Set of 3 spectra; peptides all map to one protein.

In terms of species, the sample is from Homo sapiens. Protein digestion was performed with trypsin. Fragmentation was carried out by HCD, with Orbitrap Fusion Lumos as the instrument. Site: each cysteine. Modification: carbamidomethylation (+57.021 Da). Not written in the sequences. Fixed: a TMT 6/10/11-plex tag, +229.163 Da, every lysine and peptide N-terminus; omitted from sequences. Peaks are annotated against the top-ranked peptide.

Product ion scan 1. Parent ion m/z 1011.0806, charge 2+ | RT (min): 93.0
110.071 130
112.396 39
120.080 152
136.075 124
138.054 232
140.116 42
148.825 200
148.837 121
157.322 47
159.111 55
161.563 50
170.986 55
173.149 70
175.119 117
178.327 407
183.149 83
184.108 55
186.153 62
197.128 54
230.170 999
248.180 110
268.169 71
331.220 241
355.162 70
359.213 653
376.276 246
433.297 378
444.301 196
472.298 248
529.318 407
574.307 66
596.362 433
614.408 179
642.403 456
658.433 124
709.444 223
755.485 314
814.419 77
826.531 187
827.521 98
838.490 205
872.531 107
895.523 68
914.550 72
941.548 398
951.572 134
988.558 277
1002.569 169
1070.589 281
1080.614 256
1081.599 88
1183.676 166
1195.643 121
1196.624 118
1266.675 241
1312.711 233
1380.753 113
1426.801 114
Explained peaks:
y1: 376.28
y2: 433.30
y3: 596.36
y4: 709.44
y5: 838.49
y6: 951.57
y7: 1080.61
y8: 1195.64
y9: 1266.68
b1: 359.21
b2: 472.30
b3: 529.32
b4: 642.40
b5: 755.49
b6: 826.53
b7: 941.55
b8: 1070.59
b9: 1183.68
b10: 1312.71
a1: 331.22
a2: 444.30
a4: 614.41
precursor-NH3++: 1002.57
Y immonium: 136.08
whole tag: 230.17
Potential peptides:
1. EIGLLADEIEIYGK, confident, 99%

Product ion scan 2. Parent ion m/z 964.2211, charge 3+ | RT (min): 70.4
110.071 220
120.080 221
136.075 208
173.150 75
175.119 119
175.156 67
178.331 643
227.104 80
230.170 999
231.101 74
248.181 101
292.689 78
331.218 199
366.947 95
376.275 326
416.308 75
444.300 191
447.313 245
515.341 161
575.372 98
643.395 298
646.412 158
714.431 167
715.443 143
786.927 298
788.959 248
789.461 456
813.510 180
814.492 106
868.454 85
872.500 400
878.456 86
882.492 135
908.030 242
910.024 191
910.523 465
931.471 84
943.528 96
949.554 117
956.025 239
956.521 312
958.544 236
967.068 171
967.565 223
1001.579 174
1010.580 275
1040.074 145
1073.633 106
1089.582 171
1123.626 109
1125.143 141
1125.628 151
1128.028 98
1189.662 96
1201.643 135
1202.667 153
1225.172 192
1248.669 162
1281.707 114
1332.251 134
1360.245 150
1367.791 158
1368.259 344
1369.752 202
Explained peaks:
y1: 376.28
y2: 447.31
y3: 575.37
y4: 646.41
y6: 872.50
y9: 1201.64
b1: 331.22
b2: 444.30
b3: 515.34
b4: 643.40
b5: 714.43
b6: 813.51
b11++: 788.96
b13++: 910.02
y14-NH3++: 949.55
b15-NH3++: 1001.58
a2: 416.31
precursor-NH3+++: 958.54
Y immonium: 136.08
whole tag: 230.17
b11++ isotope: 789.46
Potential peptides:
1. TIAQAVYGAKDIELSPEAQAK, confident, 99%

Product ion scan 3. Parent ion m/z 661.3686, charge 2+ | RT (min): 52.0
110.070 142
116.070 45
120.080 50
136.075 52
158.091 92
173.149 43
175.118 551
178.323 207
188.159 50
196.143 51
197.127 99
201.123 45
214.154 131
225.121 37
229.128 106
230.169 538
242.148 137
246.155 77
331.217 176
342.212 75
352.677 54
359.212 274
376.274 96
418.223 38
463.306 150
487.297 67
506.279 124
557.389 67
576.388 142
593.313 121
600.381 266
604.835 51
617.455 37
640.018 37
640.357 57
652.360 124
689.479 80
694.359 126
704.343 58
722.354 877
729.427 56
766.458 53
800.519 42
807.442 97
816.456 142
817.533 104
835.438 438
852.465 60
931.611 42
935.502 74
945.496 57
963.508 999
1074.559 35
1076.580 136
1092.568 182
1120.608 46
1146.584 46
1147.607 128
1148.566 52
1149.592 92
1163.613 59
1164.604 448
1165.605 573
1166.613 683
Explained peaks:
y1: 175.12
y2: 246.16
y4: 487.30
y5: 600.38
y6: 729.43
y7: 816.46
b1: 359.21
b2: 506.28
b3: 593.31
b4: 722.35
b5: 835.44
b7: 1076.58
b8: 1147.61
y1-NH3: 158.09
y2-NH3: 229.13
y3-NH3: 342.21
b4-H2O: 704.34
a1: 331.22
a4: 694.36
a5: 807.44
precursor-H2O++: 652.36
internal IQ-CO: 214.15
internal IQ: 242.15
F immonium: 120.08
whole tag: 230.17
Potential peptides:
1. EFSEIQLAR, confident, 99%

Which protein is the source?
Monofunctional C1-tetrahydrofolate synthase, mitochondrial (MTHFD1L, Q6UB35).

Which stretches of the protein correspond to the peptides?
EIGLLADEIEIYGK (380-393), EFSEIQLAR (531-539), TIAQAVYGAKDIELSPEAQAK (871-891).

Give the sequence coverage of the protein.
Covered residues: 44/978 (4%).